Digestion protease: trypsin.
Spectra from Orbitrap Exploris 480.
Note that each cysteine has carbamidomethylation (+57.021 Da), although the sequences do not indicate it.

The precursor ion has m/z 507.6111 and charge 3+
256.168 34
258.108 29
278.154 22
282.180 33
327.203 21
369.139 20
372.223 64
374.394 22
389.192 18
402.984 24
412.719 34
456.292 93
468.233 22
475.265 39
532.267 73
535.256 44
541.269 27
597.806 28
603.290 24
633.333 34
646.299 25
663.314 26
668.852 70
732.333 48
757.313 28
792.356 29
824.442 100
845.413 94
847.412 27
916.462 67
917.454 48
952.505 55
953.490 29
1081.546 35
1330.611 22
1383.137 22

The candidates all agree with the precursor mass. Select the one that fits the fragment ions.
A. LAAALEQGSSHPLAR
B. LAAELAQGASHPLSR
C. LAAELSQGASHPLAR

It's A: LAAALEQGSSHPLAR.

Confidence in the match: confident, 99%
Assignments: b(3) = 256.168; internal EQ = 258.108; internal PLA = 282.180; b(4) = 327.203; y(8)^2+ = 412.719; y(4) = 456.292; y(9)-NH3^2+ = 468.233; y(10)-H2O^2+ = 532.267; y(10)^2+ = 541.269; y(11)^2+ = 597.806; y(12)^2+ = 633.333; y(13)^2+ = 668.852; y(8) = 824.442; y(9) = 952.505; y(10) = 1081.546